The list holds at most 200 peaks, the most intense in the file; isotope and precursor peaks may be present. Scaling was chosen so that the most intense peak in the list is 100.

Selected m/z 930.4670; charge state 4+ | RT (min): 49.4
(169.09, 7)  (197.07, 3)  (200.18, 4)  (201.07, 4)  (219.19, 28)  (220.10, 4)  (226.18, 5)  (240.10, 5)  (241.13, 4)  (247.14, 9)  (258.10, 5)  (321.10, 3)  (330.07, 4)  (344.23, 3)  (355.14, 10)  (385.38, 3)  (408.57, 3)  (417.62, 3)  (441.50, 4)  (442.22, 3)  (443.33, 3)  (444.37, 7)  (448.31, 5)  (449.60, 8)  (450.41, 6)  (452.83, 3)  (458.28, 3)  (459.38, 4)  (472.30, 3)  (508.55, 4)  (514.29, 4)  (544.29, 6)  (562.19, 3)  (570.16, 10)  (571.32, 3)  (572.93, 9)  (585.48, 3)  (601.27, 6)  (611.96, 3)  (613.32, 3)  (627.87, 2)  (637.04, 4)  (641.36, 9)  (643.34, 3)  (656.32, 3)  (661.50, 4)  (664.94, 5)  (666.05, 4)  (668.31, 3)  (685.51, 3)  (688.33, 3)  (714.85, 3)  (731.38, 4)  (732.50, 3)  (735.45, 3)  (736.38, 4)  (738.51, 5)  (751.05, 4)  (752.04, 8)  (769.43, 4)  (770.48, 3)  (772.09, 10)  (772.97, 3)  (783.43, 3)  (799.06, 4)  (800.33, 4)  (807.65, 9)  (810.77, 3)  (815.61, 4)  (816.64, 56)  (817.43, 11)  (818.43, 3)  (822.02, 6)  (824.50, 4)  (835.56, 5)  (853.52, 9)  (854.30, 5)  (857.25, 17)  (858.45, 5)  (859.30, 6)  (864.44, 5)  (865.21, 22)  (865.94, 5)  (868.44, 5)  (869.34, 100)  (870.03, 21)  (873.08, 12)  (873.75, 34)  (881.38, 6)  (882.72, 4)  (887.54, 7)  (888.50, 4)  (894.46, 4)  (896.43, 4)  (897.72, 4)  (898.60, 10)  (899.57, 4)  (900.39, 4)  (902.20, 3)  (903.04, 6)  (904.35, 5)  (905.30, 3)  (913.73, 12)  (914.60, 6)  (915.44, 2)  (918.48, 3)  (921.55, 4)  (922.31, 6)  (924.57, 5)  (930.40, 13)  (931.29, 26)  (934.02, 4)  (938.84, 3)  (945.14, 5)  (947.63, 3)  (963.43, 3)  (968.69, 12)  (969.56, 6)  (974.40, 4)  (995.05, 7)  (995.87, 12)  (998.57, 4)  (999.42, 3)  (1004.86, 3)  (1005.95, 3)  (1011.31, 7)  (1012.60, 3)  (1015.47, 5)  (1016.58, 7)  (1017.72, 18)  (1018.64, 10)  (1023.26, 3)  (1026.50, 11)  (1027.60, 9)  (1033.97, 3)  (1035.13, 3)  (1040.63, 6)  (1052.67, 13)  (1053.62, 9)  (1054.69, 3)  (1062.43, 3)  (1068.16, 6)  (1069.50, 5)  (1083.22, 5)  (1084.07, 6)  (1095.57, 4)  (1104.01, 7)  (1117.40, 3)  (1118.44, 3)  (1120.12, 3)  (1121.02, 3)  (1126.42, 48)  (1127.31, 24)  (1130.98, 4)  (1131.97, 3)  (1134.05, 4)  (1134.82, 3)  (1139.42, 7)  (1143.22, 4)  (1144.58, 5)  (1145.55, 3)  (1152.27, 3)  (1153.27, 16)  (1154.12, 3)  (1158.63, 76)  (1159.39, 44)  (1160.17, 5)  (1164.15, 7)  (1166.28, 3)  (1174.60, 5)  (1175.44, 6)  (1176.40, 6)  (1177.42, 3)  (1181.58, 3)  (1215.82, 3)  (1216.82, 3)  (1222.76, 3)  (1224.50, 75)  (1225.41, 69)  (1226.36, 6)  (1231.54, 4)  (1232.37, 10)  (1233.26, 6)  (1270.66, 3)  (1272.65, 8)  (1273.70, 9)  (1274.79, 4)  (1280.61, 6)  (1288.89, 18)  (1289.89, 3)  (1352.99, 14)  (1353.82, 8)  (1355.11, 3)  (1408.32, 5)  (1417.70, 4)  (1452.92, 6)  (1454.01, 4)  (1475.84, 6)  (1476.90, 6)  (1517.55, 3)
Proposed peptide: M(ox)VPQESQAQEQPVFDYLVANVGKKPGMPADTTVK 99%
Mods: oxidation on M1; Formula: C163H260N42O53S2; Share of listed intensity explained: 30%; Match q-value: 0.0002; Measured neutral mass: 3717.839 Da
Peak identities: 448.31 is y4, 731.38 is y7, 1016.58 is y10, 772.09 is y15^2, 807.65 is y16^2, 857.25 is y17^2, 913.73 is y18^2, 1052.67 is y20^2, 816.64 is y23^3, 1352.99 is y25^2, 968.69 is y27^3, 247.14 is b2, 344.23 is b3, 472.30 is b4, 601.27 is b5, 688.33 is b6, 1015.47 is b9, 869.34 is b8-18, 219.19 is a2, 572.93 is y11^2 or b10^2, 1158.63 is y32^3 or b32^3, 1224.50 is y23^2 or b22^2

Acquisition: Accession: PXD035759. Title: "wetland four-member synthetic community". Enzyme used for proteolysis: trypsin. The spectra come from LTQ Orbitrap Elite, and fragmentation was by HCD. The fragment scans are low resolution (about ±0.5 m/z).